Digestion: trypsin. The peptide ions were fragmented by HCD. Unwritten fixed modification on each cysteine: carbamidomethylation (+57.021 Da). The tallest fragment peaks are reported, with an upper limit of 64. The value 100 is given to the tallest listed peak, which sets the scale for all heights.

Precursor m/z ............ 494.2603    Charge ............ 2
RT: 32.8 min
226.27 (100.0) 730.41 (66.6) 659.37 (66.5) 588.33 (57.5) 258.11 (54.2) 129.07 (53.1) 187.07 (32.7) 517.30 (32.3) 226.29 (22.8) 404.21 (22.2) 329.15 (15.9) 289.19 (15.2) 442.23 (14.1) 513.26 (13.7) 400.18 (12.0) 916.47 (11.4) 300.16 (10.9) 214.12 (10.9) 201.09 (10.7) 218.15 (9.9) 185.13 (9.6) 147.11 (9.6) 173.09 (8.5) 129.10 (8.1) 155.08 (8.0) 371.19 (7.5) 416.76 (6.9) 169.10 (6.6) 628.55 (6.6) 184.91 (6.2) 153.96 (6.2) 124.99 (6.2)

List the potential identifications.
AGEAAALDAAK, probability 0.99

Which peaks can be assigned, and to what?
147.11 y1; 218.15 y2; 289.19 y3; 404.21 y4; 517.30 y5; 588.33 y6; 659.37 y7; 730.41 y8; 916.47 y10; 129.07 b2; 258.11 b3; 329.15 b4; 400.18 b5; 129.10 y1-18; 173.09 internal EA-28; 185.13 internal AL; 187.07 internal GE; 201.09 internal EA; 214.12 internal AAA; 300.16 internal ALD; 371.19 internal AALD